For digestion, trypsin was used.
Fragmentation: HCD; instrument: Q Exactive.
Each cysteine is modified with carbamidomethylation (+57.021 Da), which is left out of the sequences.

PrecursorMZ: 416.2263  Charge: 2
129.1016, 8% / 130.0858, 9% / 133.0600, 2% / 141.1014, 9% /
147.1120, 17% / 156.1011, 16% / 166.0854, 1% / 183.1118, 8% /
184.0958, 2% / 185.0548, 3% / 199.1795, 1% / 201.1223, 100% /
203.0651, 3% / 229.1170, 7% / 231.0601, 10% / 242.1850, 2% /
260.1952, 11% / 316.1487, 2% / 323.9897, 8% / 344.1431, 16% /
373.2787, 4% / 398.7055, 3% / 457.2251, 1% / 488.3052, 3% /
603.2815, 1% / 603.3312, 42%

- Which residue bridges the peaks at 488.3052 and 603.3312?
  gap=115.0260; residue=aspartate (D); residue mass=115.0269

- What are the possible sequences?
  1. DIDDLLK, highly likely, 90%
2. DLDDLIK, less likely, 10%

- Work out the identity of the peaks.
  y1-H2O at 129.1016, y1-NH3 at 130.0858, y1 at 147.1120, a2 at 201.1223, internal DD-CO at 203.0651, b2 at 229.1170, internal DD at 231.0601, y2-H2O at 242.1850, y2 at 260.1952, a3 at 316.1487, b3 at 344.1431, y3 at 373.2787, internal IDDL at 457.2251, y4 at 488.3052, y5 at 603.3312

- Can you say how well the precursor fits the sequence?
  The theoretical m/z is 416.2266, which gives an error of -0.6 ppm.

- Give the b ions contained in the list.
  b2 and b3.

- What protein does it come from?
  Glutathione peroxidase (Bm5237, A0A4E9FJY0), residues 177 to 183 (not unique: other genes encoding it, 1).